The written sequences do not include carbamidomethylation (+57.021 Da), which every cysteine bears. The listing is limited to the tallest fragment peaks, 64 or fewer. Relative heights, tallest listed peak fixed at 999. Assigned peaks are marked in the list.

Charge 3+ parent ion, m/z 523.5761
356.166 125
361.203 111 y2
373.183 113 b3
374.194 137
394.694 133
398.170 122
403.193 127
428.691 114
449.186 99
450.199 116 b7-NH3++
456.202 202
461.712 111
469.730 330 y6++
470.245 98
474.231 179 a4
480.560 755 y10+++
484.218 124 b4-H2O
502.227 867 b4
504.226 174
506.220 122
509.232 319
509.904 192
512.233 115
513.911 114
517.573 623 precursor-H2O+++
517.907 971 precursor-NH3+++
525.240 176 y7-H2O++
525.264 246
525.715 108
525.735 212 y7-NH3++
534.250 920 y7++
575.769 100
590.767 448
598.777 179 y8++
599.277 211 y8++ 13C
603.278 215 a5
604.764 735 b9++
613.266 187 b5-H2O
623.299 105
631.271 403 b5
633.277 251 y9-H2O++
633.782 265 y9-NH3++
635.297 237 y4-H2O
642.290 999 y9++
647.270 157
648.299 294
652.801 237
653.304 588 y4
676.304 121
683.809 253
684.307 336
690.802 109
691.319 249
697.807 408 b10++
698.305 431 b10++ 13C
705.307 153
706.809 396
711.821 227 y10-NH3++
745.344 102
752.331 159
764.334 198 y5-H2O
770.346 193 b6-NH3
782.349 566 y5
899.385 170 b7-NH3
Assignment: ERSQ[Deamidated]EREEYWR
Posterior probability: 98%
Elemental formula: C66H97N21O24; Monoisotopic mass: 1567.7015 Da; Mass error: +3.1 ppm; Explained intensity: 67%; Backbone bonds with an ion: 9 of 10; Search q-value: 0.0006; Measured neutral mass: 1567.706 Da; Stretches of unproven order: E8-Y9

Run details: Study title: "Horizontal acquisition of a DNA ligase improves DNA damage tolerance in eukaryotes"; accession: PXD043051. The sample is from Adineta vaga. The sample: material: whole animal soluble protein extract. The protease here was trypsin. Analysis was carried out on timsTOF Pro.